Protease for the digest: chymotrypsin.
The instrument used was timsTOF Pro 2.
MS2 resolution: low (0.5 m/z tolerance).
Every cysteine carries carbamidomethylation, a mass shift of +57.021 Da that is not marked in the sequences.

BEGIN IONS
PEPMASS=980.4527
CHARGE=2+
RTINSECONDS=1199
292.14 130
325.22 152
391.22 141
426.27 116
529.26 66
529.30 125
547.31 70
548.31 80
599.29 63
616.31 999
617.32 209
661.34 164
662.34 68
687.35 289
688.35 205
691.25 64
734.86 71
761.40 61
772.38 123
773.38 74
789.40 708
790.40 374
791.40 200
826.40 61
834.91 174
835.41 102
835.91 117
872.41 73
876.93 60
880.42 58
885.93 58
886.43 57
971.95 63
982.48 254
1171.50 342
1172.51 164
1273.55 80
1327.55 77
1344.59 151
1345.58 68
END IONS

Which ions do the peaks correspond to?
292.14 y3
391.22 y4
616.31 y6
687.35 y7
872.41 y9
1171.50 y12
547.31 b5
661.34 b6
789.40 b7
886.43 b8
1273.55 b12
1344.59 b13
599.29 y6-NH3
529.30 b5-H2O
772.38 b7-NH3
1327.55 b13-NH3
761.40 a7
617.32 y6 isotope
662.34 b6 isotope
773.38 b7-NH3 isotope
790.40 b7 isotope
1172.51 y12 isotope
1345.58 b13 isotope

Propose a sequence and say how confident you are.
  FIQSANQPSDGQAPQVTGD (confidence 0.99)

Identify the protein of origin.
Nuclear transcription factor Y subunit gamma (NFYC, Q13952), residues 440 to 458.

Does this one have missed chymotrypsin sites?
n = 1; after F1.

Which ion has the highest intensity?
At m/z 616.31: y6, corresponding to the last 6 residues (PQVTGD), charge 1+.